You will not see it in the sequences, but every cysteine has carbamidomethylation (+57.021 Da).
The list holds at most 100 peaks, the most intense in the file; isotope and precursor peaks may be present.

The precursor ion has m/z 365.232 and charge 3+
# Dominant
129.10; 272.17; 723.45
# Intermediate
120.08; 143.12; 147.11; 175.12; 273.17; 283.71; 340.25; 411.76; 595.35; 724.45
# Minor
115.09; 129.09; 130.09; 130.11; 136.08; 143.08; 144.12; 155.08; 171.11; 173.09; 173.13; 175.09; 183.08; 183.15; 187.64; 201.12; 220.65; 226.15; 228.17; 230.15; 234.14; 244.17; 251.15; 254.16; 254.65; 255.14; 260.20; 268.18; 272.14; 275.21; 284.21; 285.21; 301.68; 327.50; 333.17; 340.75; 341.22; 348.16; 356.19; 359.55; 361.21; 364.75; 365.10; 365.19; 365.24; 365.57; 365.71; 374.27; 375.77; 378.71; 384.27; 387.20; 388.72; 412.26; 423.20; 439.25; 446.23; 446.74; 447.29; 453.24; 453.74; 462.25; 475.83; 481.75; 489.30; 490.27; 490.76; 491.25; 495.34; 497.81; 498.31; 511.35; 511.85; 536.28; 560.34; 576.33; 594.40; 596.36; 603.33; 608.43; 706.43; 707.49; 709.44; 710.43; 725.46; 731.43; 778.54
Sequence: VKRPLLDPR 0.99
Modifications: none; Matched intensity: 36%; Backbone bonds with an ion: 7 of 8
Identified fragments:
175.12: y1
228.17: b2
254.16: y2-18
255.14: y2-17
272.17: y2
273.17: y2 isotope
384.27: b3
387.20: y3
411.76: b7^2+
412.26: b7^2+ isotope
439.25: internal-PLLD
489.30: y8-17^2+
495.34: internal-KRPL
497.81: y8^2+
594.40: b5
595.35: y5-18
596.36: y5-18 isotope
707.49: b6
710.43: y6
Another precursor seems to contribute: HLDGIADVKK (3+), giving y1 147.11, b2 251.15, y2 275.21, y3 374.27, b4 423.20, b5 536.28, y5 560.34

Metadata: Source organism: Cricetulus griseus. Sample details: strain: CHO-K1 (monoclonal antibody producing); material: cells; medium: SFM-II; treatment: 37 °C (no shift). The digest was prepared with trypsin. Fragmentation was carried out by HCD, with Orbitrap Eclipse as the instrument.